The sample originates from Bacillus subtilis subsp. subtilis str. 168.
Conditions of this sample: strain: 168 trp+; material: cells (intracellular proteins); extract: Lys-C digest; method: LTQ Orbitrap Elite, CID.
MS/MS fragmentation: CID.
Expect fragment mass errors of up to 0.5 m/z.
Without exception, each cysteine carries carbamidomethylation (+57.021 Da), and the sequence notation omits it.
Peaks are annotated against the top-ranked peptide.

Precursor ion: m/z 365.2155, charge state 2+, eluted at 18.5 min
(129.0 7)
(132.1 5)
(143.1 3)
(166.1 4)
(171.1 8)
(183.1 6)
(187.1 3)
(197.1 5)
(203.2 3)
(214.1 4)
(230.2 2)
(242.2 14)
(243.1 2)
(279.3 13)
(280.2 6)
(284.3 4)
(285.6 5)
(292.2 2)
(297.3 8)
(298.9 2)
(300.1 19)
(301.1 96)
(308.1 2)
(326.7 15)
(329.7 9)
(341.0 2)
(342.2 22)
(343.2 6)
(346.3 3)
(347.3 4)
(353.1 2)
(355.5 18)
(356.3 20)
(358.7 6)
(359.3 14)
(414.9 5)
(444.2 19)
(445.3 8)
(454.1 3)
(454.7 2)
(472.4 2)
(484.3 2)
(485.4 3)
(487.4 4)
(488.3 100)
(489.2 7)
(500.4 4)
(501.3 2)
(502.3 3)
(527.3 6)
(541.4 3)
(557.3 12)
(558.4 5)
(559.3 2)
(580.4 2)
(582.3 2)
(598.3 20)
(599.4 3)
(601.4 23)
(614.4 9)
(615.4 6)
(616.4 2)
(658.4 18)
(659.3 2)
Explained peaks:
m/z 488.3: y(4)
m/z 301.1: y(5)++
m/z 601.4: y(5)
m/z 342.2: y(3)-NH3
m/z 356.3: prec-H2O++
m/z 598.3: b(6)
m/z 658.4: y(6)
m/z 359.3: y(3)
m/z 242.2: b(3)
m/z 329.7: y(6)++
m/z 489.2: y(4) isotope
m/z 129.0: b(2)
m/z 527.3: b(5)
m/z 132.1: y(1)
m/z 214.1: a(3)
m/z 203.2: y(2)
m/z 599.4: b(6) isotope
m/z 659.3: y(6) isotope
ID: AGIERAL, 0.99
Molecular formula: C31H56N10O10; Theoretical neutral mass: 728.4181 Da; Error: -2.2 ppm; Bonds covered: 6 of 6; Neutral mass: 728.416 Da; Specificity: one end was not made by the enzyme